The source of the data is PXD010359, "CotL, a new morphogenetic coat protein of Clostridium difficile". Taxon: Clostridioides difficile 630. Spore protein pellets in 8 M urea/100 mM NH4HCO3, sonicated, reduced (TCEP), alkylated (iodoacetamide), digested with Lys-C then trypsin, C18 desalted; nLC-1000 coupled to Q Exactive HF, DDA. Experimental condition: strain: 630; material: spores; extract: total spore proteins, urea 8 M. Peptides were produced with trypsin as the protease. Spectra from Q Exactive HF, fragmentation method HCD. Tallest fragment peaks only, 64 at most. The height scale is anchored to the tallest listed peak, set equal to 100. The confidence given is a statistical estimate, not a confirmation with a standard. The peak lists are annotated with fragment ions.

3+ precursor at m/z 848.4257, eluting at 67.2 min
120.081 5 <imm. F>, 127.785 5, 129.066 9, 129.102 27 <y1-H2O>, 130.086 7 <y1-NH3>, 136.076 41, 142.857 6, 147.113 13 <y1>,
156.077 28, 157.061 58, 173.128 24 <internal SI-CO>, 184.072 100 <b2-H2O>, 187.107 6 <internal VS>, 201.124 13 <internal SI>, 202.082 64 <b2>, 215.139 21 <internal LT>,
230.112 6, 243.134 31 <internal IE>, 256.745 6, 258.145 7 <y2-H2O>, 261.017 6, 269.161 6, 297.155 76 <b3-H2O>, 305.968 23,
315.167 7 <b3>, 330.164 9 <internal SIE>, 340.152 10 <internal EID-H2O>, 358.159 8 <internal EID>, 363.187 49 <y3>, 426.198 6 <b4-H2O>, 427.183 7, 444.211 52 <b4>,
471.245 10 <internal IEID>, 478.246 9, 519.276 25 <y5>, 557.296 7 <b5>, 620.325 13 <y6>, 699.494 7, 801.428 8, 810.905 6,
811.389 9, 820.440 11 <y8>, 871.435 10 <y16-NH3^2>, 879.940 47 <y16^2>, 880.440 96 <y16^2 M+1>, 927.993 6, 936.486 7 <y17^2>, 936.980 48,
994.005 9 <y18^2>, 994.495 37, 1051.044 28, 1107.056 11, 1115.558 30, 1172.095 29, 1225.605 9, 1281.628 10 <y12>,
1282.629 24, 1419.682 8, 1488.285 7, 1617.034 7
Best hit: (cam)-GSIEIDIPKDHGFEQSLTGVSEK
Match probability: 0.70
Precursor neutral mass: 2542.255 Da